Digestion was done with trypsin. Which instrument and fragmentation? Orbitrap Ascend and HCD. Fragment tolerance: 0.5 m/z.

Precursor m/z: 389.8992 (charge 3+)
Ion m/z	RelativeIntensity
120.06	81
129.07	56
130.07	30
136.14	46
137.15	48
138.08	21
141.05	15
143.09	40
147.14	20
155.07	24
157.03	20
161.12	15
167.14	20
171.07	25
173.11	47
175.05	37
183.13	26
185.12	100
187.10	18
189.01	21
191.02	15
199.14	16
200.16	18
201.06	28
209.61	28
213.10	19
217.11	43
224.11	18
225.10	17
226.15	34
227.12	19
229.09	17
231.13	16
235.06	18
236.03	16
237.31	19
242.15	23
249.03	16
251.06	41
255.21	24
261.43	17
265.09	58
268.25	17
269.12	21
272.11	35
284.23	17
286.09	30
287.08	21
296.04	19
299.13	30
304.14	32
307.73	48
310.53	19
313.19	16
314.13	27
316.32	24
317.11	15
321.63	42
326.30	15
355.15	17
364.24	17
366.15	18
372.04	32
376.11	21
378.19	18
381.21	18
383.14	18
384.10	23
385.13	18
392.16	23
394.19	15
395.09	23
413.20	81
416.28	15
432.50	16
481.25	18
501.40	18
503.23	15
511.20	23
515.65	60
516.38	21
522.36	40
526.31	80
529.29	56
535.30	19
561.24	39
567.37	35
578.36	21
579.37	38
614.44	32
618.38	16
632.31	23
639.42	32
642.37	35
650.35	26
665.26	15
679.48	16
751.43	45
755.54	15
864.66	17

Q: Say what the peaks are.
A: y1 at 185.12 | y2 at 314.13 | y3 at 413.20 | y4 at 526.31 | y5 at 639.42 | y8++ at 515.65 | b2 at 304.14 | b4 at 529.29 | b4++ at 265.09 | b5 at 642.37 | b5++ at 321.63 | b6 at 755.54 | b6++ at 378.19 | y1-H2O at 167.14

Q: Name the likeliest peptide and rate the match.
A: HR(+10)PQLLVER(+10) [99%]

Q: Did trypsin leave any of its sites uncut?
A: None present.

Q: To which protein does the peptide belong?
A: Glutamine--tRNA ligase (QARS1, P47897), residues 133 to 141.

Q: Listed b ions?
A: b2, b4, b5 and b6.

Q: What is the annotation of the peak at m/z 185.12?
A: The annotation at m/z 185.12 is y1, which stands for the last residue (R), charge 1+.